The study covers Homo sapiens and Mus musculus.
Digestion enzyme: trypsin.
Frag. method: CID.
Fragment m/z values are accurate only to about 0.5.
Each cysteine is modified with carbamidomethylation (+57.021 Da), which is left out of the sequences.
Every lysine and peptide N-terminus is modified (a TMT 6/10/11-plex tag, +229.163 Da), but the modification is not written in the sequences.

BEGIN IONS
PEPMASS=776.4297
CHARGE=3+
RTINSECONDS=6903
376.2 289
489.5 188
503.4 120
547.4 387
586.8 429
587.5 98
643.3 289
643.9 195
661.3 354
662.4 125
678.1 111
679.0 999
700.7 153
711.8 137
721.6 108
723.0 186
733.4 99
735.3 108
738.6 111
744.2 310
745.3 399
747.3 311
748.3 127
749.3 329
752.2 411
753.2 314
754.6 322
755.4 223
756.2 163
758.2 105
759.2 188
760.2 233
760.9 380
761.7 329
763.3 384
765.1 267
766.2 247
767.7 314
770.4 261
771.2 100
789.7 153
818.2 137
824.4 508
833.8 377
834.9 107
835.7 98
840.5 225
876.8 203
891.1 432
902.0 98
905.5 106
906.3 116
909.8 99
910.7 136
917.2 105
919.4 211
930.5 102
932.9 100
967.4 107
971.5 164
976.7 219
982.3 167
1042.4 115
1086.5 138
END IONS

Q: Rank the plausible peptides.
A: RLITNSEEIAFYNGNK, probability 0.99

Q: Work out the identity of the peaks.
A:
m/z 679.0: b10(2+)
m/z 824.4: y5
m/z 891.1: b13(2+)
m/z 586.8: b8(2+)
m/z 752.2: b11(2+)
m/z 547.4: y3
m/z 833.8: b12(2+)
m/z 661.3: y4
m/z 376.2: y1
m/z 976.7: b15(2+)
m/z 919.4: b14(2+)
m/z 971.5: y6 or y15(2+)
m/z 662.4: y4+i
m/z 1042.4: y7

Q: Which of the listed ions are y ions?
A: y1, y3, y4, y5 and y7.

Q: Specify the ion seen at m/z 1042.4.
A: m/z: 1042.4 | Ion: y7 | Description: the last 7 residues (AFYNGNK), charge 1+